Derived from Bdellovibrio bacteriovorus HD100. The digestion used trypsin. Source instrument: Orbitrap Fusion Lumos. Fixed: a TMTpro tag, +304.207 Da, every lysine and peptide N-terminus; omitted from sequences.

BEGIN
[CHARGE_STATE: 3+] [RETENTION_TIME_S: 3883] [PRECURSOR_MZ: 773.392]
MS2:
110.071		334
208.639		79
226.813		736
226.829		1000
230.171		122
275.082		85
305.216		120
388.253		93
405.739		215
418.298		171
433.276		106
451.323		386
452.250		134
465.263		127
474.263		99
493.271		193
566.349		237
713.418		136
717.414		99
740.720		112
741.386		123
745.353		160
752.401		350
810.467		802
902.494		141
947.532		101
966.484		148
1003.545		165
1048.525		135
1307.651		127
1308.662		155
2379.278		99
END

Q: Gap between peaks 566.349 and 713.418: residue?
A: Measured gap 147.069 versus residue mass 147.068: a match to phenylalanine (F).

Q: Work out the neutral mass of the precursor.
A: 2317.154 Da [(m/z − 1.00728) × 3].

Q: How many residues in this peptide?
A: Peptide length = 15 residues.

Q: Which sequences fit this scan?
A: M(+15.99)LGTAGDFEEHPFDK
Confidence: high, 99%

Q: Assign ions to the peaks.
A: 810.467 [y(4)], 451.323 [y(1)], 110.071 [imm(H)], 566.349 [y(2)], 405.739 [y(4)++], 1308.662 [b(10)-CH4SO M+1], 966.484 [b(7)], 902.494 [b(7)-CH4SO], 713.418 [y(3)], 452.250 [b(1)], 1307.651 [b(10)-CH4SO], 465.263 [y(5)-H2O++], 305.216 [intact tag], 947.532 [y(5)], 474.263 [y(5)++]